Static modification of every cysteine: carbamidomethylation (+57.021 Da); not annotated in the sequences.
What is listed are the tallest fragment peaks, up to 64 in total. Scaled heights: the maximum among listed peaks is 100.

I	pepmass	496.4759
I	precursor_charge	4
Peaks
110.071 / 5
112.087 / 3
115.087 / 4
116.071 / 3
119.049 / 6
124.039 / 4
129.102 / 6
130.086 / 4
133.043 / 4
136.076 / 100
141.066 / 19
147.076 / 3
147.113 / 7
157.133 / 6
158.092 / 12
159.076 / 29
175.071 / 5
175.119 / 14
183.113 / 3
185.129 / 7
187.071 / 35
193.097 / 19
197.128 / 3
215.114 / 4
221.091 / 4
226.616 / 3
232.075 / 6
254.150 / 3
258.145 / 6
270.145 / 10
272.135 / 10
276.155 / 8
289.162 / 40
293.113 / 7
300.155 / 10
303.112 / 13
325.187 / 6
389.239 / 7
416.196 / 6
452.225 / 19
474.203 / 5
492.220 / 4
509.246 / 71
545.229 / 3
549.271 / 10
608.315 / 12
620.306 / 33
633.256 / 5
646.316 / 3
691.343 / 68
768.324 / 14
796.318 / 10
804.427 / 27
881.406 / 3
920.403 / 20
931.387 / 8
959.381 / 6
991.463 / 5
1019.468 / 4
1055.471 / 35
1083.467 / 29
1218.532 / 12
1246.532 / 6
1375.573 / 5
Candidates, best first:
#1 SSLPHHM[+15.9949]GGYYEVGYGGR [99%]
Modified residues: oxidation on M7 | Intensity explained: 54% | Observed mass: 1981.874 Da | Order taken from the database: L3-G9
Fragment matches: 136.08 = imm Y, 509.25 = y5, 289.16 = y3, 1055.47 = a10, 1083.47 = b10, 920.40 = b9, 193.10 = int GY-CO, 452.23 = y4, 175.12 = y1, 1218.53 = a11, 158.09 = y1-NH3, 608.32 = y6, 270.15 = b3-H2O, 272.14 = y3-NH3, 293.11 = int YE, 1246.53 = b11, 175.07 = b2, 1375.57 = b12, 633.26 = int PHHM[+15.9949]GG, 110.07 = imm H, 492.22 = b13(3+), 221.09 = int GY, 215.11 = y2-NH3, 1019.47 = b10-CH4SO, 147.08 = a2, 226.62 = y4(2+), 112.09 = imm R-NH3

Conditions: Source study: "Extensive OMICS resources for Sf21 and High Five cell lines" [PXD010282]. Organisms in this study: Spodoptera frugiperda and Trichoplusia ni. The sample: strain: Sf21; material: cells; extract: tryptic peptides, high pH reversed-phase prefractionated; method: MaxQuant Andromeda peak list, HCD FTMS. Proteolysis: trypsin. Processing: isotope clusters collapsed and converted to charge 1; other peaks left as measured.